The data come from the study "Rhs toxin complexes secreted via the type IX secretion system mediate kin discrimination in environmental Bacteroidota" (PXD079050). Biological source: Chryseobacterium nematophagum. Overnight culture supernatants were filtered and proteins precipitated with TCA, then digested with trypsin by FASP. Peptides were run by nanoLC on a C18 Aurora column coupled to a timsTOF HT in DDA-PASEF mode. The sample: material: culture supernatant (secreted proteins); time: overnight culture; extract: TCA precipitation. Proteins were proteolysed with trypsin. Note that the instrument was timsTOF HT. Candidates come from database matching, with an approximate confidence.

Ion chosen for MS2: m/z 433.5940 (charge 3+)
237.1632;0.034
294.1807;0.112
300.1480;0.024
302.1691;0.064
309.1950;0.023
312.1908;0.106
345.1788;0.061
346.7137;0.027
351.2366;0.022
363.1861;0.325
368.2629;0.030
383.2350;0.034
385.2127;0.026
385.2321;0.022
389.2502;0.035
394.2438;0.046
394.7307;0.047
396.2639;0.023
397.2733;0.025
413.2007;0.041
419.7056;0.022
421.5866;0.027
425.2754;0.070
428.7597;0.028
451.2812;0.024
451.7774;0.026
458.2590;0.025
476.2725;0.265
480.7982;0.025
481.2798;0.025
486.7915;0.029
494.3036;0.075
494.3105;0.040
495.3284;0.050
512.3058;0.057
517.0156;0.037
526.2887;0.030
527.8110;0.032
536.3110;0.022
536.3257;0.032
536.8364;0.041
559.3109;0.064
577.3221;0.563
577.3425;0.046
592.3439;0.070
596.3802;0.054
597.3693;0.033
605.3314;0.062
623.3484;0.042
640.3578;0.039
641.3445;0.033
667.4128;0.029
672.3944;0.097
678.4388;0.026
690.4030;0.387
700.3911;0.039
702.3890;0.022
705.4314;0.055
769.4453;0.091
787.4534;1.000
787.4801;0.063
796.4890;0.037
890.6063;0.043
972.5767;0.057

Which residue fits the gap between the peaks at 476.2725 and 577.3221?
gap=101.0496; residue=threonine (T); residue mass=101.0477

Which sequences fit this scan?
QVVGKPLTLSEK
Conf.: firm, 99%
Also possible: none

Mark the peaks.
{"294.1807": "internal PLT-H2O", "302.1691": "internal TLS", "309.1950": "b3-H2O", "312.1908": "internal PLT", "345.1788": "y3-H2O", "363.1861": "y3", "385.2321": "y7-H2O^2", "396.2639": "internal GKPL", "425.2754": "internal PLTL", "458.2590": "y4-H2O", "476.2725": "y4", "486.7915": "y9^2", "494.3105": "b5-H2O", "512.3058": "b10^2", "527.8110": "y10-NH3^2", "536.3257": "y10^2", "559.3109": "y5-H2O", "577.3221": "y5", "577.3425": "y11-NH3^2", "592.3439": "b6-NH3", "672.3944": "y6-H2O", "690.4030": "y6", "705.4314": "b7-NH3", "769.4453": "y7-H2O", "787.4534": "y7", "972.5767": "y9"}

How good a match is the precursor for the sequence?
The error is -0.3 ppm relative to the theoretical m/z of 433.5941.

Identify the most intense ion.
m/z: 787.4534 | Ion: y7 | Description: the last 7 residues (PLTLSEK), charge 1+

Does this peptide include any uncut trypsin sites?
Missed cleavages: none.

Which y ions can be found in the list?
y3, y4, y5, y6, y7, y9 and y10.